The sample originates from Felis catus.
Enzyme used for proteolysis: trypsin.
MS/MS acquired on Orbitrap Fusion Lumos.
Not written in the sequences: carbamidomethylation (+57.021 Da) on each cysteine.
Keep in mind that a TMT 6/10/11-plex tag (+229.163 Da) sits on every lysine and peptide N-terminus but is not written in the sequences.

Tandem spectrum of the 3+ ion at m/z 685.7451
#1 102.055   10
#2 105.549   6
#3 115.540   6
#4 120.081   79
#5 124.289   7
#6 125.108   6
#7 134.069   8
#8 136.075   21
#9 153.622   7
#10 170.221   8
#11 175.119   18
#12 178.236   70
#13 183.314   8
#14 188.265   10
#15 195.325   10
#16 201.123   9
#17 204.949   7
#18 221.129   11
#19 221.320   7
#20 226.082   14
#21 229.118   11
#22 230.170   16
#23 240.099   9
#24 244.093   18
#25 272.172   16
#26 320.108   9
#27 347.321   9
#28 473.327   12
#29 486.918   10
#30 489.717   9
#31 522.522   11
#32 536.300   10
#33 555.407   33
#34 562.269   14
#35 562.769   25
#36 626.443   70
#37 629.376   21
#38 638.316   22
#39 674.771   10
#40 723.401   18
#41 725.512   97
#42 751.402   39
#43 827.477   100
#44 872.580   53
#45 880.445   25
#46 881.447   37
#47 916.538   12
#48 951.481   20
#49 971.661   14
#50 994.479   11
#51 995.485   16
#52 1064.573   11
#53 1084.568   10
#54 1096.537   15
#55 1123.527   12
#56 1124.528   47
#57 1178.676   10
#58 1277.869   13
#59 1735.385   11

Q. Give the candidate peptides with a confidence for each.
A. VLLAVFVEQPTPFLPR - 0.99

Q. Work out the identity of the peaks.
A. 175.119 [y1+] | 272.172 [y2+] | 629.376 [y5+] | 827.477 [y7+] | 1084.568 [y9+] | 555.407 [b3+] | 626.443 [b4+] | 725.512 [b5+] | 872.580 [b6+] | 201.123 [internal-VE-CO] | 229.118 [internal-VE] | 102.055 [imm. E] | 120.081 [imm. F] | 230.170 [cleaved tag]

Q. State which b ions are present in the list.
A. b3, b4, b5 and b6.

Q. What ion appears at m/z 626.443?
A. m/z 626.443 is labelled b4+, which refers to the first 4 residues (VLLA), charge 1+.

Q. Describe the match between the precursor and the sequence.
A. A theoretical m/z of 685.7450 puts the error at +0.2 ppm.

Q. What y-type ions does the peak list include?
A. y1, y2, y5, y7 and y9.